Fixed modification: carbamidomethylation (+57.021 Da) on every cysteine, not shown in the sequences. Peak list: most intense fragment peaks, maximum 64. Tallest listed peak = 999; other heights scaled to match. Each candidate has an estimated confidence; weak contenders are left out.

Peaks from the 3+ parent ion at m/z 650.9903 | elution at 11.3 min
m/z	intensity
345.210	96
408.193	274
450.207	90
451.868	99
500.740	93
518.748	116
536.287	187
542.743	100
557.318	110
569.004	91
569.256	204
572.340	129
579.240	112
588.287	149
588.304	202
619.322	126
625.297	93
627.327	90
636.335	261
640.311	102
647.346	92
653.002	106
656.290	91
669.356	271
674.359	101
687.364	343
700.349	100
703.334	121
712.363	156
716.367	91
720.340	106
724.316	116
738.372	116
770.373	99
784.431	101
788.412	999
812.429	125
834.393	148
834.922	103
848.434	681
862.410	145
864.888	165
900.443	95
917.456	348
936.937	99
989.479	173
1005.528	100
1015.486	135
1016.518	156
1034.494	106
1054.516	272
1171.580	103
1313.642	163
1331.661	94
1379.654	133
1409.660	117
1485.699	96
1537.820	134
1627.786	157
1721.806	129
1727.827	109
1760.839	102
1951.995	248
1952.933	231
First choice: M[Oxidation]FLKTPNWETVNETPK, 99%
Modified residues: oxidation on M1; Formula: C88H135N21O27S; Monoisotopic mass: 1949.9557 Da; Explained intensity: 37%; Cleavages seen: 8 of 15; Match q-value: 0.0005; Neutral mass: 1949.949 Da
Marked peaks:
345.210	96	y3
408.193	274	b3
450.207	90	unknown
451.868	99	unknown
500.740	93	unknown
518.748	116	unknown
536.287	187	b4
542.743	100	unknown
557.318	110	unknown
569.004	91	unknown
569.256	204	unknown
572.340	129	unknown
579.240	112	unknown
588.287	149	unknown
588.304	202	y5
619.322	126	b5-18
625.297	93	unknown
627.327	90	unknown
636.335	261	unknown
640.311	102	unknown
647.346	92	unknown
653.002	106	unknown
656.290	91	unknown
669.356	271	y6-18
674.359	101	unknown
687.364	343	y6
700.349	100	unknown
703.334	121	unknown
712.363	156	unknown
716.367	91	b6-18
720.340	106	unknown
724.316	116	unknown
738.372	116	unknown
770.373	99	unknown
784.431	101	b7-64
788.412	999	y7
812.429	125	unknown
834.393	148	unknown
834.922	103	unknown
848.434	681	b7
862.410	145	unknown
864.888	165	unknown
900.443	95	unknown
917.456	348	y8
936.937	99	unknown
989.479	173	unknown
1005.528	100	unknown
1015.486	135	unknown
1016.518	156	unknown
1034.494	106	b8
1054.516	272	unknown
1171.580	103	unknown
1313.642	163	unknown
1331.661	94	unknown
1379.654	133	unknown
1409.660	117	unknown
1485.699	96	unknown
1537.820	134	unknown
1627.786	157	unknown
1721.806	129	unknown
1727.827	109	unknown
1760.839	102	unknown
1951.995	248	unknown
1952.933	231	unknown

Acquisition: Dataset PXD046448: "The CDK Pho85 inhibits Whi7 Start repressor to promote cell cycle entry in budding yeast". The biological source of the sample is Saccharomyces cerevisiae. Conditions of this sample: genotype: wild type; method: TiO2 phospho enrichment, timsTOF Flex ddaPASEF. The protein sample was treated with trypsin for digestion.